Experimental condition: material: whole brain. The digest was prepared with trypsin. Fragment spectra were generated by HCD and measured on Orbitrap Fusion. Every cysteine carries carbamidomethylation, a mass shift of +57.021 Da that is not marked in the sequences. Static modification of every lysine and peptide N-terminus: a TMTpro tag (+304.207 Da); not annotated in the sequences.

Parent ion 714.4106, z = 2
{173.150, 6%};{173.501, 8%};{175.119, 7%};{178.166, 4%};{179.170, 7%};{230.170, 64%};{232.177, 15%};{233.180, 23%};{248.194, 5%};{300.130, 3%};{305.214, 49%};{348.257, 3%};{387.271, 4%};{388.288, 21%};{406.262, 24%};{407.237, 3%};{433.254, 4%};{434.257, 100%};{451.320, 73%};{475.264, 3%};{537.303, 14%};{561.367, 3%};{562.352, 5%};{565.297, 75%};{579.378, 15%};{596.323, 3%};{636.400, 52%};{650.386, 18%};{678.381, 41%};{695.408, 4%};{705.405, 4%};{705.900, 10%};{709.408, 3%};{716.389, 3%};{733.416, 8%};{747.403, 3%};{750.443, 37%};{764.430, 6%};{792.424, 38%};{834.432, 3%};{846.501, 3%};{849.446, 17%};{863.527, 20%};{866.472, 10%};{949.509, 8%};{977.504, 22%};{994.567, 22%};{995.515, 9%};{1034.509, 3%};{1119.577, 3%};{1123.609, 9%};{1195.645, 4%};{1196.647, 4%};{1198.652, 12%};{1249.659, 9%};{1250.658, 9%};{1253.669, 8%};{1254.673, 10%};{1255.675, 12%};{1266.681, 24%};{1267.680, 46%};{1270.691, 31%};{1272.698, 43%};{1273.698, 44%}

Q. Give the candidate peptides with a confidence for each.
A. EMLNGQK
Confidence in the match: confident, 99%

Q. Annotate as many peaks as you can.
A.
m/z 451.320: y1+
m/z 579.378: y2+
m/z 636.400: y3+
m/z 750.443: y4+
m/z 863.527: y5+
m/z 994.567: y6+
m/z 434.257: b1+
m/z 565.297: b2+
m/z 678.381: b3+
m/z 792.424: b4+
m/z 849.446: b5+
m/z 977.504: b6+
m/z 561.367: y2-H2O+
m/z 562.352: y2-NH3+
m/z 733.416: y4-NH3+
m/z 846.501: y5-NH3+
m/z 406.262: a1+
m/z 537.303: a2+
m/z 650.386: a3+
m/z 764.430: a4+
m/z 949.509: a6+
m/z 705.405: precursor-H2O++
m/z 705.900: precursor-NH3++
m/z 300.130: internal-NGQ
m/z 305.214: whole tag

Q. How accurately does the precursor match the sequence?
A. The calculated m/z comes out at 714.4122, for an error of -2.3 ppm.